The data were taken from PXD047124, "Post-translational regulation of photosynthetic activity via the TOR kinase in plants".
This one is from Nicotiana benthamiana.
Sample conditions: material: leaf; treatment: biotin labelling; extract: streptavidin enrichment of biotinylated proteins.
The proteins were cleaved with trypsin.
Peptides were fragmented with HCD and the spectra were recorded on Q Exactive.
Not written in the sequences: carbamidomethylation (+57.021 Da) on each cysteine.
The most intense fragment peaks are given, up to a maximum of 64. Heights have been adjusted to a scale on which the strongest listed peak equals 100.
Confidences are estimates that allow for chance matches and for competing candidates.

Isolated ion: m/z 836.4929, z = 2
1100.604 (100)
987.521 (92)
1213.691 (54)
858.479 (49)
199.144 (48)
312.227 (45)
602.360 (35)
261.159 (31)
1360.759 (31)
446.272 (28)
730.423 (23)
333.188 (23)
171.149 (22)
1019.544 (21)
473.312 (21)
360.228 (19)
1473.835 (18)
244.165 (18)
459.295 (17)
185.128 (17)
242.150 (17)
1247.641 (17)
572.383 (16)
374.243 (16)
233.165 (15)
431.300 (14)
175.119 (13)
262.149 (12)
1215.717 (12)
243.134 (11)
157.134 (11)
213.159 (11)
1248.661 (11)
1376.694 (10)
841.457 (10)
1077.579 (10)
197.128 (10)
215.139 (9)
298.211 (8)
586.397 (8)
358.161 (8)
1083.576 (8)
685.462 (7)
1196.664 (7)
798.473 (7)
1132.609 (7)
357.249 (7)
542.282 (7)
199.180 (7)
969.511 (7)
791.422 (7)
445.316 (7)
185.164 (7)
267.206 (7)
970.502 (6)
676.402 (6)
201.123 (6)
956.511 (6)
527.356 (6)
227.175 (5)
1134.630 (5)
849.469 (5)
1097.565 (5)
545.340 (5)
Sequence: VVLFLLEQQGVLASR
Posterior probability: 99%
Other contenders: none close
PTMs: none
Elemental formula: C77H130N20O21
Monoisotopic mass: 1670.9719 Da
Precursor mass error: -0.4 ppm
Matched intensity: 79%
Backbone bonds with an ion: 13 of 14
Stretches of unproven order: none
Annotation:
175.119 y1
262.149 y2
333.188 y3
446.272 y4
545.340 y5
602.360 y6
730.423 y7
858.479 y8
987.521 y9
1100.604 y10
1213.691 y11
1360.759 y12
1473.835 y13
199.144 b2
312.227 b3
459.295 b4
572.383 b5
685.462 b6
841.457 y8-NH3
969.511 y9-H2O
970.502 y9-NH3
1083.576 y10-NH3
1196.664 y11-NH3
171.149 a2
431.300 a4
157.134 int LA-CO
185.128 int LA
185.164 int VL-CO
199.180 int LL-CO
213.159 int VL
215.139 int LE-CO
227.175 int LL
233.165 int LF-CO
243.134 int LE
261.159 int LF
360.228 int VLF
374.243 int LFL
473.312 int VLFL